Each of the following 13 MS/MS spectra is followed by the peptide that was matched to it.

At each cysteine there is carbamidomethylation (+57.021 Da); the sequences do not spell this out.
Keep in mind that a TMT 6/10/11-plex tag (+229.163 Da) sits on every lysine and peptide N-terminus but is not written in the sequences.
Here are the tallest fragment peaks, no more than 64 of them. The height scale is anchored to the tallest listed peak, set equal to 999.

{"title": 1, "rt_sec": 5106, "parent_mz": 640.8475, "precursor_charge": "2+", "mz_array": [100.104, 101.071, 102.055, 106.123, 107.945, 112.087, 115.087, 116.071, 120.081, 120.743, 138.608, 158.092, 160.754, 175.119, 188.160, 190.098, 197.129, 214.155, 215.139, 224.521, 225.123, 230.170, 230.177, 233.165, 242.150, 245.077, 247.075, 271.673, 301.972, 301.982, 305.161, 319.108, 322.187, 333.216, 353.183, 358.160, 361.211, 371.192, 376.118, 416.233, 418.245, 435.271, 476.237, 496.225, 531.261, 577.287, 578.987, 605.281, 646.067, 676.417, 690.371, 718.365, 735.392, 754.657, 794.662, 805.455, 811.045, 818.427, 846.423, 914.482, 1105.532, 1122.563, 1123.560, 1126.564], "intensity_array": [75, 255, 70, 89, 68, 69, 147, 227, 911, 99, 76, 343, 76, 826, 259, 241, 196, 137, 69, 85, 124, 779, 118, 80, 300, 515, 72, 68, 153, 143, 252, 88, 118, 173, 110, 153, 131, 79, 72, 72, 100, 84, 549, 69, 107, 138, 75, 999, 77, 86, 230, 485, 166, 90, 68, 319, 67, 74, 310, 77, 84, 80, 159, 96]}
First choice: MDELQLFR - 99%
Monoisotopic mass: 1279.6797 Da | Observed mass: 1279.680 Da | Residues whose order the peaks leave open: none
Matched peaks:
  101.07 immonium Q
  102.06 immonium E
  112.09 immonium R-NH3
  120.08 immonium F
  158.09 y1-NH3
  175.12 y1
  214.16 int. LQ-CO
  230.17 cleaved tag
  242.15 int. LQ
  245.08 int. DE
  305.16 y2-NH3
  322.19 y2
  333.22 a1
  353.18 int. ELQ-H2O
  358.16 int. DEL
  361.21 b1
  371.19 int. ELQ
  418.25 y3-NH3
  435.27 y3
  476.24 b2
  577.29 a3
  605.28 b3
  676.42 y5
  690.37 a4
  718.37 b4
  805.46 y6
  818.43 a5
  846.42 b5

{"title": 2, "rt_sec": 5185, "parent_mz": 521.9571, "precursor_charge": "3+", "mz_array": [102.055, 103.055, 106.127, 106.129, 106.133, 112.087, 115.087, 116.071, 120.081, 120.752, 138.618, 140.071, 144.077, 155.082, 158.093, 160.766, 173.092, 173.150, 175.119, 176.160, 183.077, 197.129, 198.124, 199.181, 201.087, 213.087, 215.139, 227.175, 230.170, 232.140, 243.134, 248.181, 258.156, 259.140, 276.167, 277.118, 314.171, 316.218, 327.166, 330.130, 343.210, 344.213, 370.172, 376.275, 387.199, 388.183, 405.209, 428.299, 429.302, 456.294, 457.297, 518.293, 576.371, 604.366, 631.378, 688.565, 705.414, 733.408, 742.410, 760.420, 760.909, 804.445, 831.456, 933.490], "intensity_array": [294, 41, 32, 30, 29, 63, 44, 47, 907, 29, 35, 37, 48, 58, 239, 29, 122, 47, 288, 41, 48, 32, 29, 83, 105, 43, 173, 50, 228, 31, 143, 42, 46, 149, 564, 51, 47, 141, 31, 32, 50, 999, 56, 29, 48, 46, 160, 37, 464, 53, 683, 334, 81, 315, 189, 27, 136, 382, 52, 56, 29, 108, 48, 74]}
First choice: NIFEAELLETR - 99%
Monoisotopic mass: 1562.8507 Da | Protein: Lamin Dm0 (Lam, P08928) | Taxon: Drosophila melanogaster | Observed mass: 1562.849 Da | Residues whose order the peaks leave open: none
Matched peaks:
  102.06 immonium E
  112.09 immonium R-NH3
  120.08 immonium F
  158.09 y1-NH3
  173.09 int. EA-CO
  175.12 y1
  183.08 int. EA-H2O
  199.18 int. LL-CO
  201.09 int. EA
  215.14 int. EL-CO
  227.18 int. LL
  230.17 cleaved tag
  243.13 int. EL
  258.16 y2-H2O
  259.14 y2-NH3
  276.17 y2
  277.12 int. FE
  314.17 int. AEL
  316.22 a1
  330.13 int. EAE
  344.21 b1
  387.20 y3-H2O
  388.18 y3-NH3
  405.21 y3
  429.30 a2
  457.30 b2
  518.29 y4
  576.37 a3
  604.37 b3
  631.38 y5
  705.41 a4
  733.41 b4
  742.41 y6-H2O
  760.42 y6
  804.45 b5
  831.46 y7
  933.49 b6

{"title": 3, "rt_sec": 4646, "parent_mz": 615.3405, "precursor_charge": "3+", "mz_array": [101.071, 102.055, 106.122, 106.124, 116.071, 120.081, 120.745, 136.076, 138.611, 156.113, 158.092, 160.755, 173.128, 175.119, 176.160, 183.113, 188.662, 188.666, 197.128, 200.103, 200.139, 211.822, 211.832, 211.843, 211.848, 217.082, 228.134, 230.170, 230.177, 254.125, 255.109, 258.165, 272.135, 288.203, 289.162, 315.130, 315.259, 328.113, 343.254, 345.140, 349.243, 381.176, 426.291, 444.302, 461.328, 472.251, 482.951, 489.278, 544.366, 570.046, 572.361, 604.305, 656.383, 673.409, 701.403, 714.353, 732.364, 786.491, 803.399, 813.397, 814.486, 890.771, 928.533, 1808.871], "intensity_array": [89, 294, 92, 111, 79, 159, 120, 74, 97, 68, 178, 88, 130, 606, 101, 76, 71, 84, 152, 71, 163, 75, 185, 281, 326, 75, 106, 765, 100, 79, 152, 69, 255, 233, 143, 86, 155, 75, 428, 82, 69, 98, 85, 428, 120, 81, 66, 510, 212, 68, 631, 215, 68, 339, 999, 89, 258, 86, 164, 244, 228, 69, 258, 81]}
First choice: LTQELNLAQDTVNR - 99%
Monoisotopic mass: 1843.0002 Da | Protein: Lamin-C (LamC, Q03427) | Taxon: Drosophila melanogaster | Observed mass: 1843.000 Da | Residues whose order the peaks leave open: T11-V12
Matched peaks:
  101.07 immonium Q
  102.06 immonium E
  158.09 y1-NH3
  175.12 y1
  200.10 int. AQ
  200.14 int. LN-CO
  217.08 int. DT
  228.13 int. LN
  230.17 cleaved tag
  272.14 y2-NH3
  289.16 y2
  315.13 int. AQD
  315.26 a1
  343.25 b1
  345.14 int. QDT
  426.29 b2-H2O
  444.30 b2
  472.25 y4-NH3
  489.28 y4
  544.37 a3
  572.36 b3
  604.31 y5
  673.41 a4
  701.40 b4
  714.35 y6-H2O
  732.36 y6
  786.49 a5
  803.40 y7
  814.49 b5
  928.53 b6

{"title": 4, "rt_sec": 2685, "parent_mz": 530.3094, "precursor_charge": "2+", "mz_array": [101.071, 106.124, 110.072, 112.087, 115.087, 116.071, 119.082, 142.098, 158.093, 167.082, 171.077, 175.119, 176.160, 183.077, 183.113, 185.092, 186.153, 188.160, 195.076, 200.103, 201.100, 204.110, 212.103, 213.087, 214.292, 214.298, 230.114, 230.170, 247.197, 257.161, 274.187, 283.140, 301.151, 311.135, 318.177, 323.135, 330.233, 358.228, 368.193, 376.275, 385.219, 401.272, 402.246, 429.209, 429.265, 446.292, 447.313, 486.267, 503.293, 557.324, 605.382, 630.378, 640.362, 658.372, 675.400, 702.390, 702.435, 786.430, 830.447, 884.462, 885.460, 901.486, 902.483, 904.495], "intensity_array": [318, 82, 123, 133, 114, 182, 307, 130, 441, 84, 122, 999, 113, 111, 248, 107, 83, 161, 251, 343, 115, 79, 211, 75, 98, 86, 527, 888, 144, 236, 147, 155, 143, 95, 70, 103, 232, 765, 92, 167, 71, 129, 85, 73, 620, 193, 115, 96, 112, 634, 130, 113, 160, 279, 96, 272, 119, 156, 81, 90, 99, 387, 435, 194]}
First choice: QAQTQVR - 99%
Monoisotopic mass: 1058.6035 Da | Protein: Flap endonuclease 1 (Fen1, Q7K7A9) | Taxon: Drosophila melanogaster | Observed mass: 1058.604 Da | Residues whose order the peaks leave open: none
Matched peaks:
  101.07 immonium Q
  112.09 immonium R-NH3
  158.09 y1-NH3
  175.12 y1
  230.17 cleaved tag
  257.16 y2-NH3
  274.19 y2
  283.14 int. AQT-H2O
  301.15 int. AQT
  330.23 a1
  358.23 b1
  385.22 y3-NH3
  401.27 a2
  402.25 y3
  429.21 int. AQTQ
  429.27 b2
  486.27 y4-NH3
  503.29 y4
  557.32 b3
  630.38 a4
  640.36 b4-H2O
  658.37 b4
  702.39 y6
  786.43 b5

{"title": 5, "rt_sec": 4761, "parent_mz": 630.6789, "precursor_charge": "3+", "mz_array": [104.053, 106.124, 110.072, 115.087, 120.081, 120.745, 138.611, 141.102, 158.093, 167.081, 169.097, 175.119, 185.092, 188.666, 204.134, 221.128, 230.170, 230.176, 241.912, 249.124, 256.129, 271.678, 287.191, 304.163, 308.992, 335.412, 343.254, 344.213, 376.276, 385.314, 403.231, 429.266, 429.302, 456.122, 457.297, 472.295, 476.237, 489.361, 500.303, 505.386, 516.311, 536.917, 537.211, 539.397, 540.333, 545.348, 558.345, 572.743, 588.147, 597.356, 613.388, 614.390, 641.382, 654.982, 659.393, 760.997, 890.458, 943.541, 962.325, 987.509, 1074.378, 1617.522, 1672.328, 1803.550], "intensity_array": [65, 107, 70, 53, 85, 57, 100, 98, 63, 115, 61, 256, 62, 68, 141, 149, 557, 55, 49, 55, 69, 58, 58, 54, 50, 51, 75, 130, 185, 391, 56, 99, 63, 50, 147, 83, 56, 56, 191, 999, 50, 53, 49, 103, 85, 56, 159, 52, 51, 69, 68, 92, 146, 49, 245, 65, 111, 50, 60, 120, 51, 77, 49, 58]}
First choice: GGITTIMPSASEIVER - 99%
Monoisotopic mass: 1889.0131 Da | Protein: Proteasome inhibitor PI31 subunit (PI31, Q9V637) | Taxon: Drosophila melanogaster | Observed mass: 1889.015 Da | Residues whose order the peaks leave open: I6-M7, S9-E12
Matched peaks:
  104.05 immonium M
  158.09 y1-NH3
  175.12 y1
  230.17 cleaved tag
  256.13 int. PSA
  287.19 b1
  304.16 y2
  344.21 b2
  403.23 y3
  429.30 a3
  457.30 b3
  516.31 y4
  540.33 b4-H2O
  558.35 b4
  641.38 b5-H2O
  659.39 b5
  890.46 y8
  987.51 y9

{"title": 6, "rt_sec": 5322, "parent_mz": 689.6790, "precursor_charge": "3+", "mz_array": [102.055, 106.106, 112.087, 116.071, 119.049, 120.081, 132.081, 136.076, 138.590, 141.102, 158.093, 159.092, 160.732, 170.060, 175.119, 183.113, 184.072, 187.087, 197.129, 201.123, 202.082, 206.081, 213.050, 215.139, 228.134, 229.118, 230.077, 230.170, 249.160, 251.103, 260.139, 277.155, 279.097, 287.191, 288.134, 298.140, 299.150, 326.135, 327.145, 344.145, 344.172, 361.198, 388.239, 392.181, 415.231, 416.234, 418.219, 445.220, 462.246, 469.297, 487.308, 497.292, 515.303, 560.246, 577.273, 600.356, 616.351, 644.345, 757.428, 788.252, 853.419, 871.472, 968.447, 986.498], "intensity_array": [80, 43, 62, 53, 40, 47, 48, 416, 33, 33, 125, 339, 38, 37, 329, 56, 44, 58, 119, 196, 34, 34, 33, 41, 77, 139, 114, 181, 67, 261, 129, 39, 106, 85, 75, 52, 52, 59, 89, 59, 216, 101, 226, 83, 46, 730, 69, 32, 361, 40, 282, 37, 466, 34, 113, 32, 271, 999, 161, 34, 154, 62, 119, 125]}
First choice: GEVELNDIDYLDTWR - 99%
Monoisotopic mass: 2066.0159 Da | Observed mass: 2066.015 Da | Residues whose order the peaks leave open: Y10-L11
Matched peaks:
  102.06 immonium E
  112.09 immonium R-NH3
  136.08 immonium Y
  158.09 y1-NH3
  159.09 immonium W
  175.12 y1
  201.12 int. EV-CO
  202.08 int. ND-CO
  228.13 int. LN
  229.12 int. EV
  230.08 int. ND
  230.17 cleaved tag
  249.16 int. YL-CO
  251.10 int. DY-CO
  260.14 int. TW-CO
  277.16 int. YL
  279.10 int. DY
  287.19 b1
  288.13 int. TW
  344.15 int. DID
  344.17 y2-NH3
  361.20 y2
  388.24 a2
  392.18 int. IDY
  416.23 b2
  445.22 y3-NH3
  462.25 y3
  487.31 a3
  497.29 b3-H2O
  515.30 b3
  560.25 y4-NH3
  577.27 y4
  616.35 a4
  644.35 b4
  757.43 b5
  853.42 y6
  871.47 b6
  968.45 y7
  986.50 b7

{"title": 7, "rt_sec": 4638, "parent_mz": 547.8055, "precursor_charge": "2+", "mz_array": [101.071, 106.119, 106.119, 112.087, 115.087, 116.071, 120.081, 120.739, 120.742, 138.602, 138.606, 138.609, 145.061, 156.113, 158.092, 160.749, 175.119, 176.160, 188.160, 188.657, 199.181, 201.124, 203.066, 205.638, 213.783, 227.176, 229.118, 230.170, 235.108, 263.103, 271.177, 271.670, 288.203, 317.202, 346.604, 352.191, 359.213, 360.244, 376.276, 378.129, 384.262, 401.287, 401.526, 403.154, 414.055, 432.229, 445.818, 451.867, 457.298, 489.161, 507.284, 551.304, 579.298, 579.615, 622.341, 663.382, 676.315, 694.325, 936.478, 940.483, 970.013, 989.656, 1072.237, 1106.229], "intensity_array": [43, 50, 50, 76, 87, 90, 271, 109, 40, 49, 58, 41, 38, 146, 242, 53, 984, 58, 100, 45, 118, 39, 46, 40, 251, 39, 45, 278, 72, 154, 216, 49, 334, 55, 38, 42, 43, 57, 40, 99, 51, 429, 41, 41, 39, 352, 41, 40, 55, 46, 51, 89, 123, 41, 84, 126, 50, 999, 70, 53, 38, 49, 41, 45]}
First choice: SDFDILR - 99%
Monoisotopic mass: 1093.5971 Da | Observed mass: 1093.596 Da | Residues whose order the peaks leave open: none
Matched peaks:
  112.09 immonium R-NH3
  120.08 immonium F
  158.09 y1-NH3
  175.12 y1
  199.18 int. IL-CO
  201.12 int. DI-CO
  227.18 int. IL
  229.12 int. DI
  230.17 cleaved tag
  235.11 int. DF-CO
  263.10 int. DF
  271.18 y2-NH3
  288.20 y2
  317.20 b1
  378.13 int. DFD
  384.26 y3-NH3
  401.29 y3
  432.23 b2
  551.30 a3
  579.30 b3
  663.38 y5
  676.32 b4-H2O
  694.33 b4

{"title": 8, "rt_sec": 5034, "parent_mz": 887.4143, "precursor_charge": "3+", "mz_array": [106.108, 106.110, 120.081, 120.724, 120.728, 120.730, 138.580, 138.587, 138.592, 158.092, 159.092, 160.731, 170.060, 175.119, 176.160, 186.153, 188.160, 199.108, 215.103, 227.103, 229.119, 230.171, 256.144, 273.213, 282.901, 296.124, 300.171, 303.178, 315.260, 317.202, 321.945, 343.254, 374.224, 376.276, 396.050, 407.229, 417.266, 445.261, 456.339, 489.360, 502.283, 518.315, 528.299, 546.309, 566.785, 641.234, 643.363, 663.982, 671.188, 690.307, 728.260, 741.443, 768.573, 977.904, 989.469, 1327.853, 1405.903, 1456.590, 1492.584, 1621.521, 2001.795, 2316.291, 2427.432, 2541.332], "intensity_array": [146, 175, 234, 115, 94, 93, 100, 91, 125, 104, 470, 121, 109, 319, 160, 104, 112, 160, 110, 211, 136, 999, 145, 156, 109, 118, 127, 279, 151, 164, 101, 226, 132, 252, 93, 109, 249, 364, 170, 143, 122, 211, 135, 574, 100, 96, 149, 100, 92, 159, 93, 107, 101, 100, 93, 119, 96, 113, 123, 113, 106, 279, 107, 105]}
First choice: SGATPWGEDPESLDLWEEEQR - 90%
Monoisotopic mass: 2659.2241 Da | Protein: RNA helicase (Prp16, Q9VY54) | Taxon: Drosophila melanogaster | Observed mass: 2659.221 Da | Residues whose order the peaks leave open: W6-D14, L15-W16
Matched peaks:
  158.09 y1-NH3
  159.09 immonium W
  175.12 y1
  230.17 cleaved tag
  303.18 y2
  317.20 b1
  374.22 b2
  417.27 a3
  445.26 b3
  518.32 a4
  528.30 b4-H2O
  546.31 b4
  643.36 b5
  690.31 y5
  989.47 y7

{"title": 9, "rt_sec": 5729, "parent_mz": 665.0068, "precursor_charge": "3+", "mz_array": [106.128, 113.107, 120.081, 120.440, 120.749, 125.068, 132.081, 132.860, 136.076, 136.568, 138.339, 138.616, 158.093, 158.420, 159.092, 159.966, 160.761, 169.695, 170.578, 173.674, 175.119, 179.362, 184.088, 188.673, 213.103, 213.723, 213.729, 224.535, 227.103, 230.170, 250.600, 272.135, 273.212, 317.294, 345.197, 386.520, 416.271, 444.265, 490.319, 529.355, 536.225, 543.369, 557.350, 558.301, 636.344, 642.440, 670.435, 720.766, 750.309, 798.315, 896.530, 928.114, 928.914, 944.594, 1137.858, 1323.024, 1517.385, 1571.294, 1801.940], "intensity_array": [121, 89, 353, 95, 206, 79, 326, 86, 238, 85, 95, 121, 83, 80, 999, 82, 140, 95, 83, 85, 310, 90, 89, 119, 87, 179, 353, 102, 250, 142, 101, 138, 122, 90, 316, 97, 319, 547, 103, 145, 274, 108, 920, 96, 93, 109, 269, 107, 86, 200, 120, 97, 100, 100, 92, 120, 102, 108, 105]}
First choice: DVLLPEWIFDSCNR - 99%
Monoisotopic mass: 1991.9978 Da | Observed mass: 1991.999 Da | Residues whose order the peaks leave open: P5-E6, W7-I8, F9-D10, S11-N13
Matched peaks:
  120.08 immonium F
  158.09 y1-NH3
  159.09 immonium W
  175.12 y1
  227.10 int. PE
  230.17 cleaved tag
  272.14 y2-NH3
  345.20 b1
  416.27 a2
  444.27 b2
  529.36 a3
  536.23 y4
  557.35 b3
  642.44 a4
  670.44 b4
  798.32 y6
  896.53 b6

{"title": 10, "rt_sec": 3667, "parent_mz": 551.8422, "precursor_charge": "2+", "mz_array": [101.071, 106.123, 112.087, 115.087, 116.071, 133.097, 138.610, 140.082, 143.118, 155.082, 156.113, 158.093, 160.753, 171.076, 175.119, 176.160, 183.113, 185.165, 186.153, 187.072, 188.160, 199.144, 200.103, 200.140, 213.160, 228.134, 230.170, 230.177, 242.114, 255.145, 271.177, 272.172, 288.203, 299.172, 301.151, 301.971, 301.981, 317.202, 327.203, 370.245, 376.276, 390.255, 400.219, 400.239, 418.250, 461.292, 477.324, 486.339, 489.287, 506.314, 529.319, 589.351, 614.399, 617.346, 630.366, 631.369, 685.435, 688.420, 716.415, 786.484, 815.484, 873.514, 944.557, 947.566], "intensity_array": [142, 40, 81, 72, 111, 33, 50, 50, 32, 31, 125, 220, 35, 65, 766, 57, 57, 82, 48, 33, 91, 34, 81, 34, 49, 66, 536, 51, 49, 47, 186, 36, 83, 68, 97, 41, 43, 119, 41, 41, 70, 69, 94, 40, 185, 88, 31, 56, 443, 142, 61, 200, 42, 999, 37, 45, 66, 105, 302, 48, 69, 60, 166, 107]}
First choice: STAQVVLR - 99%
Monoisotopic mass: 1101.6709 Da | Observed mass: 1101.670 Da | Residues whose order the peaks leave open: none
Matched peaks:
  101.07 immonium Q
  112.09 immonium R-NH3
  158.09 y1-NH3
  175.12 y1
  185.17 int. VL-CO
  199.14 int. VV
  200.10 int. AQ
  200.14 int. QV-CO
  213.16 int. VL
  228.13 int. QV
  230.17 cleaved tag
  271.18 y2-NH3
  288.20 y2
  299.17 int. AQV
  301.15 int. TAQ
  317.20 b1
  327.20 int. QVV
  370.25 y3-NH3
  390.26 a2
  400.22 int. TAQV
  400.24 b2-H2O
  418.25 b2
  461.29 a3
  486.34 y4
  489.29 b3
  589.35 a4
  614.40 y5
  617.35 b4
  685.44 y6
  688.42 a5
  716.42 b5
  786.48 y7
  815.48 b6

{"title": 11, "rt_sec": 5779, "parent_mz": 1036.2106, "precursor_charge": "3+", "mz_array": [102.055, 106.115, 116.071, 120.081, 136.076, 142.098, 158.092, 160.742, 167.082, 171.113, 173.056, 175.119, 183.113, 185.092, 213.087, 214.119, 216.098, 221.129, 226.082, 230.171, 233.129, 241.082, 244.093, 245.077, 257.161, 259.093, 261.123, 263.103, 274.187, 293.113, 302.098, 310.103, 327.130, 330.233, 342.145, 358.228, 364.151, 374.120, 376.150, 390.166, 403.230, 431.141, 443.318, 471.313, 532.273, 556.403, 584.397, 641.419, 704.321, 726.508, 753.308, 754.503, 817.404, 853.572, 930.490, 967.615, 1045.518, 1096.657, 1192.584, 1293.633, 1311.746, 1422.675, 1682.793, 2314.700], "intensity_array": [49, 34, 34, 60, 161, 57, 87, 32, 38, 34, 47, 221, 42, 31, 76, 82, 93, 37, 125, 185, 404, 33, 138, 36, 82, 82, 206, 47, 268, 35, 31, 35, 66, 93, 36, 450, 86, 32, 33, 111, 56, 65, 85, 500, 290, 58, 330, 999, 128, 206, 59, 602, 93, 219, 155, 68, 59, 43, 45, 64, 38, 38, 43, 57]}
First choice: QLIGIVNETNLPYETFDILGDEEVR - 99%
Monoisotopic mass: 3105.6073 Da | Protein: LD40224p (Grx3, Q9VJZ6) | Taxon: Drosophila melanogaster | Observed mass: 3105.610 Da | Residues whose order the peaks leave open: T9-N10, P12-Y13, G20-D21
Matched peaks:
  102.06 immonium E
  120.08 immonium F
  136.08 immonium Y
  158.09 y1-NH3
  171.11 int. IG
  173.06 int. GD
  175.12 y1
  214.12 int. VN
  216.10 int. TN
  226.08 int. NE-H2O
  230.17 cleaved tag
  233.13 int. PY-CO
  241.08 int. EE-H2O
  244.09 int. NE
  245.08 int. DE
  257.16 y2-NH3
  259.09 int. EE
  261.12 int. PY
  263.10 int. FD
  274.19 y2
  293.11 int. YE
  302.10 int. GDE
  330.23 a1
  358.23 b1
  364.15 int. TFD
  374.12 int. DEE
  390.17 int. PYE
  403.23 y3
  431.14 int. GDEE
  443.32 a2
  471.31 b2
  532.27 y4
  556.40 a3
  584.40 b3
  641.42 b4
  704.32 y6
  726.51 a5
  753.31 int. PYETFD
  754.50 b5
  817.40 y7
  853.57 b6
  930.49 y8
  967.62 b7
  1045.52 y9
  1096.66 b8
  1192.58 y10
  1293.63 y11
  1311.75 b10
  1422.68 y12
  1682.79 y14

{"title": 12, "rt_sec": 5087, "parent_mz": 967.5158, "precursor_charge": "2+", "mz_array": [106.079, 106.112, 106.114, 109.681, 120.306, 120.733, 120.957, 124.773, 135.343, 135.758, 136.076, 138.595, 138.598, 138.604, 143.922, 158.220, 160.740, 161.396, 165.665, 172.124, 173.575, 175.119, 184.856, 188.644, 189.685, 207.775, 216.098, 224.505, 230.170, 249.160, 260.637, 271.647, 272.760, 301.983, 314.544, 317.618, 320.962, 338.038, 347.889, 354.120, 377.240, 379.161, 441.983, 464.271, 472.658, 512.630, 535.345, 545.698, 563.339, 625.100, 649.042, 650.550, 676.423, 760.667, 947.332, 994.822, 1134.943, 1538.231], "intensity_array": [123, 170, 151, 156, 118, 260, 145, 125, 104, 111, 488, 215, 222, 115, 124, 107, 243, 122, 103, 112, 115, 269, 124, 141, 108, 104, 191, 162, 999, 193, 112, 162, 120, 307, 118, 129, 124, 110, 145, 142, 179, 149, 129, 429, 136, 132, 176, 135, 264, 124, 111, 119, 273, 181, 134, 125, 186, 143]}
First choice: FSVLYNDSQYIVTR - 90%
Monoisotopic mass: 1933.0148 Da | Observed mass: 1933.017 Da | Residues whose order the peaks leave open: Y5-T13
Matched peaks:
  136.08 immonium Y
  175.12 y1
  230.17 cleaved tag
  377.24 b1
  379.16 int. SQY
  464.27 b2
  535.35 a3
  563.34 b3
  676.42 b4

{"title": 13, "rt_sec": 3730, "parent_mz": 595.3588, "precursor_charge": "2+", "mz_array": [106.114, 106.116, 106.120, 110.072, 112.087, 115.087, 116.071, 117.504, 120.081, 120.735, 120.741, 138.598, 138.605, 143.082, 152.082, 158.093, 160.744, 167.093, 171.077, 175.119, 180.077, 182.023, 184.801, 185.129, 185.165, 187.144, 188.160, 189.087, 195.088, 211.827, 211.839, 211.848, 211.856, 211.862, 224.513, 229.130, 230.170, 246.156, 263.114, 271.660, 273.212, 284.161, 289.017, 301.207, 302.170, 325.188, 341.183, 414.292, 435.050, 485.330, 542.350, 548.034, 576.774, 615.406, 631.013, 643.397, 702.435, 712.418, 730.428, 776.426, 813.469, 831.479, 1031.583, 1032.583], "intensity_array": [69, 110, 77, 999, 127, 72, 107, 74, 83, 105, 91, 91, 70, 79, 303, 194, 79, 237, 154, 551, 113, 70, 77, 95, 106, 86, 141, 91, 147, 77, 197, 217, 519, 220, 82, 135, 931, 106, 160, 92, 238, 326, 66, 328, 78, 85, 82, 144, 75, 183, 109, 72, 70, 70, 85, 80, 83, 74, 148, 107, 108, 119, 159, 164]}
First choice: ALAGTSTLAR - 99%
Monoisotopic mass: 1188.7029 Da | Protein: Kinesin like protein 67a (Klp67A, P91945) | Taxon: Drosophila melanogaster | Observed mass: 1188.703 Da | Residues whose order the peaks leave open: none
Matched peaks:
  112.09 immonium R-NH3
  158.09 y1-NH3
  175.12 y1
  229.13 y2-NH3
  230.17 cleaved tag
  246.16 y2
  273.21 a1
  284.16 int. STL-H2O
  301.21 b1
  302.17 int. STL
  414.29 b2
  485.33 b3
  542.35 b4
  615.41 a5
  643.40 b5
  702.44 a6
  712.42 b6-H2O
  730.43 b6
  776.43 y8
  813.47 b7-H2O
  831.48 b7

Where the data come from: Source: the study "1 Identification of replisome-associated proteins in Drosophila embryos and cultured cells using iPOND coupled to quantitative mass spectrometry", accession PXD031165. Biological source: Drosophila melanogaster. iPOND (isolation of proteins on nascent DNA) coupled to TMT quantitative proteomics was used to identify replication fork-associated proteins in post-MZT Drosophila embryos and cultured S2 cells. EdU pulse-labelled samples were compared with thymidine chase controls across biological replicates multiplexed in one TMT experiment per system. Recorded for this sample: material: whole embryos; time: 3-5 h after egg laying (post-MZT); extract: iPOND streptavidin pull-down of EdU-labelled nascent chromatin; multiplexed conditions: EdU pulse and thymidine chase replicates. Proteins were proteolysed with trypsin. The method of fragmentation was HCD.